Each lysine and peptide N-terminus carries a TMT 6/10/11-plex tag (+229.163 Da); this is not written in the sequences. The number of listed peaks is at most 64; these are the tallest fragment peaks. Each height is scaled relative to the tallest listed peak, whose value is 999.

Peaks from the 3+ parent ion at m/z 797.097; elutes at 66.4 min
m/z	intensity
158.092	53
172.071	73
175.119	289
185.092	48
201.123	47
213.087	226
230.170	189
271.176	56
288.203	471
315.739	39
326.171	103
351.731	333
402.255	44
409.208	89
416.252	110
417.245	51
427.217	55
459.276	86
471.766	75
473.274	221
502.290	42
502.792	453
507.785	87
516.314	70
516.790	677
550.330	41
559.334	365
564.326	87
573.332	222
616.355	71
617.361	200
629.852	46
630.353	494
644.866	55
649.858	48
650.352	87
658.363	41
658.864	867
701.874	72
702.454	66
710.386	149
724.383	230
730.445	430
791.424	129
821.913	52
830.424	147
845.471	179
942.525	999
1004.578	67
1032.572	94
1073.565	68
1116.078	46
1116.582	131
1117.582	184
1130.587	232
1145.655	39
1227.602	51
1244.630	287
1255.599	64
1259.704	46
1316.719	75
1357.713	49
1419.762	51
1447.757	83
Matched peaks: [(175.12, "y1 +R"), (288.20, "y2 +I"), (417.25, "y3 +E"), (516.31, "y4 +V"), (617.36, "y5 +T"), (730.45, "y6 +I"), (845.47, "y7 +D"), (942.53, "y8 +P"), (471.77, "y8(2+)"), (1073.57, "y9 +M"), (1130.59, "y10 +G"), (1244.63, "y11 +N"), (1357.71, "y12 +I"), (702.45, "b2 +KD"), (351.73, "b2(2+)"), (416.25, "b3(2+) +E"), (473.27, "b4(2+) +N"), (1032.57, "b5 +S"), (516.79, "b5(2+)"), (1145.66, "b6 +I"), (573.33, "b6(2+)"), (1259.70, "b7 +N"), (630.35, "b7(2+)"), (1316.72, "b8 +G"), (658.86, "b8(2+)"), (1447.76, "b9 +M"), (724.38, "b9(2+)"), (830.42, "b11(2+) +PD"), (158.09, "y1-NH3"), (271.18, "y2-NH3"), (1227.60, "y11-NH3"), (507.79, "b5-H2O(2+)"), (564.33, "b6-H2O(2+)"), (649.86, "b8-H2O(2+)"), (650.35, "b8-NH3(2+)"), (821.91, "b11-NH3(2+)"), (1004.58, "a5"), (1419.76, "a9"), (791.42, "parent-NH3(3+)"), (172.07, "int(NG)"), (185.09, "int(PD-CO)"), (201.12, "int(SI)"), (213.09, "int(PD)"), (326.17, "int(PDI)"), (427.22, "int(PDIT)"), (230.17, "cleaved tag")]
Match: KDENSINGMPDITVEIR
Assignment confidence: 99%
Elemental formula: C96[13C]8H175N25[15N]2O34S
Calculated monoisotopic mass: 2388.2725 Da
Intensity explained: 81%
Bond coverage: 15 of 16
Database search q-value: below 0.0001
Species: Equus caballus
Neutral mass: 2388.269 Da
Stretches of unproven order: K1-D2

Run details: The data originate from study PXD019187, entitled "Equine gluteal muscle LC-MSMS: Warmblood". The sample was obtained from Equus caballus. Recorded for this sample: strain: Warmblood; material: gluteus medius muscle; mixed groups: myofibrillar myopathy and control horses in one TMT10 set; extract: RIPA buffer protein extract, tryptic peptides. Digestion: trypsin. Mass spectrometer used: Q Exactive HF.